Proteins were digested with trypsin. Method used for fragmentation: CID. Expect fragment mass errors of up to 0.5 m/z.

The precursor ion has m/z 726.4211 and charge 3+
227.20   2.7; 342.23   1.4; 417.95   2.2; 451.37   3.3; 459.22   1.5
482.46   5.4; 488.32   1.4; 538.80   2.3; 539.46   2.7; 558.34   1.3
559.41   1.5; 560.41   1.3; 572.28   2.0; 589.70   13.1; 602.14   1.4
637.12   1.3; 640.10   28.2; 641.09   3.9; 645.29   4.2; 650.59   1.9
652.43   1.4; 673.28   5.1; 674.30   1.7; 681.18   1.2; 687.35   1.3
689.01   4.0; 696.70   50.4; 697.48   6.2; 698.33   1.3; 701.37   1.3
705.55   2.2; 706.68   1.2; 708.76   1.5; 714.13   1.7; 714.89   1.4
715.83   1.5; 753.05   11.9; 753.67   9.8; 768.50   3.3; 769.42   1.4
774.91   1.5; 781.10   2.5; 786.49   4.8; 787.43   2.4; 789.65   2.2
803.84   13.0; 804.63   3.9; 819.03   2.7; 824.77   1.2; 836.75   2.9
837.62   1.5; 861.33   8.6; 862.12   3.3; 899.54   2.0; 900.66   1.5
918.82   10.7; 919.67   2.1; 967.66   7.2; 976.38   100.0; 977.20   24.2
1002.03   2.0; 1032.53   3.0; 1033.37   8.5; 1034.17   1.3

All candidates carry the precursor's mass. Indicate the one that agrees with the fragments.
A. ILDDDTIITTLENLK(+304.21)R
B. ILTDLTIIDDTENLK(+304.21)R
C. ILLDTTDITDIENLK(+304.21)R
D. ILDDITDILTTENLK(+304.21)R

Pick A, ILDDDTIITTLENLK(+304.21)R. b and y ions matched to peaks: 19 for A, 6 for B, 9 for C and 15 for D.

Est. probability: 0.99
Ions assigned: y(14)++ 976.38, y(9)++ 696.70, y(8)++ 640.10, y(7)++ 589.70, y(11)++ 803.84, y(10)++ 753.05, y(13)++ 918.82, y(12)++ 861.33, y(5)++ 482.46, b(6) 673.28, b(7) 786.49, b(7)-H2O 768.50, y(15)++ 1032.53, b(2) 227.20, b(7) M+1 787.43, y(6)++ 538.80, y(4)++ 417.95, b(6) M+1 674.30, b(7)-H2O M+1 769.42